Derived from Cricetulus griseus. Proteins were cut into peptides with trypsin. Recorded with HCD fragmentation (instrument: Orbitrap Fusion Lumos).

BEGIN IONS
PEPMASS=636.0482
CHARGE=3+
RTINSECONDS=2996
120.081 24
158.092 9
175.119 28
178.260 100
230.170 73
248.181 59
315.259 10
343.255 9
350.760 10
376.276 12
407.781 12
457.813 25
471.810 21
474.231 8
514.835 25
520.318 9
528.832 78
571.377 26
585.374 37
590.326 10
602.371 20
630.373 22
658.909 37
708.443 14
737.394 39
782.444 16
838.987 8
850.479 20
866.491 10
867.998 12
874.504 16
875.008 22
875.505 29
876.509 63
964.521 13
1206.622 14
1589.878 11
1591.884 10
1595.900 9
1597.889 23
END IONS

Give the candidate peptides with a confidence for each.
#1 [TMT6plex]-LK[TMT6plex]NQNIFVSQTR (99%)

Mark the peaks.
120.081 is immonium F; 158.092 is y1-NH3; 175.119 is y1; 230.170 is whole tag; 315.259 is a1; 343.255 is b1; 350.760 is b2++; 407.781 is b3++; 471.810 is b4++; 474.231 is y4-NH3; 520.318 is b5-NH3++; 528.832 is b5++; 585.374 is b6++; 590.326 is y5; 630.373 is precursor-NH3+++; 658.909 is b7++; 708.443 is b8++; 737.394 is y6; 782.444 is y11++; 850.479 is y7; 964.521 is y8; 1206.622 is y10

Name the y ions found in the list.
y1, y5, y6, y7, y8, y10 and y11.

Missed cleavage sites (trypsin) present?
Cleavage was missed after K2, for a total of 1.